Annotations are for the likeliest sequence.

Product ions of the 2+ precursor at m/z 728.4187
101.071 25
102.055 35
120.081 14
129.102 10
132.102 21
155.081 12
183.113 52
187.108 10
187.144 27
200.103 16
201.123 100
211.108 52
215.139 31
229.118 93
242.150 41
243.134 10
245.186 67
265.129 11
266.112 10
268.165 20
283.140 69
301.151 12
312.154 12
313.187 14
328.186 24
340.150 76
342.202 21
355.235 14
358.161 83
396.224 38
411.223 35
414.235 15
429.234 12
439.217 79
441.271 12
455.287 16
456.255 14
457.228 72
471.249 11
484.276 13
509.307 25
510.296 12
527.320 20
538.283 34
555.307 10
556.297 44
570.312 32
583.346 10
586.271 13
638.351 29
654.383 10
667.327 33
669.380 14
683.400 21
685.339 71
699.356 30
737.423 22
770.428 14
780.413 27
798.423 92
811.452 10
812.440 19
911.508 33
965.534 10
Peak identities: {"y1": 132.10, "y2": 245.19, "b2": 229.12, "b3": 358.16, "b4": 457.23, "b5": 556.30, "b6": 685.34, "b7": 798.42, "b8": 911.51, "y5-H2O": 527.32, "b2-H2O": 211.11, "b3-H2O": 340.15, "b4-H2O": 439.22, "b5-H2O": 538.28, "b6-H2O": 667.33, "b7-H2O": 780.41, "a1": 102.06, "a2": 201.12, "a4": 429.23, "a7": 770.43, "internal TI-CO": 187.14, "internal QA": 200.10, "internal TI": 215.14, "internal IQ": 242.15, "internal EI": 243.13, "internal QAT-H2O": 283.14, "internal QAT": 301.15, "internal IQA": 313.19, "internal VEV": 328.19, "internal VEI": 342.20, "internal IIQ": 355.24, "internal IQAT": 414.24, "internal VVEI": 441.27, "internal VEII": 455.29, "internal EIIQ": 484.28, "imm(Q)": 101.07}
Suggested sequence: EVEVVEIIQATII (prob. 0.99)
Formula: C66H114N14O22; Monoisotopic mass: 1454.8232 Da; Explained intensity: 73%; Backbone bonds with an ion: 9 of 12; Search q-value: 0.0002; Protein match: Major vault protein (MVP, Q14764); Protein's organism: Homo sapiens; Cleavage: one end was not made by the enzyme; Order not shown by the fragments: E1-V2, Q9-T11

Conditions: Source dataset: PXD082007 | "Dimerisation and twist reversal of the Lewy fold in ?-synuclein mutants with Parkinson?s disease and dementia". Sample origin: Homo sapiens. Sample conditions: material: brain; extract: sarkosyl-insoluble fraction; method: label-free LC-MS/MS, Q Exactive Plus. Protease used: trypsin. The spectra were recorded with HCD fragmentation.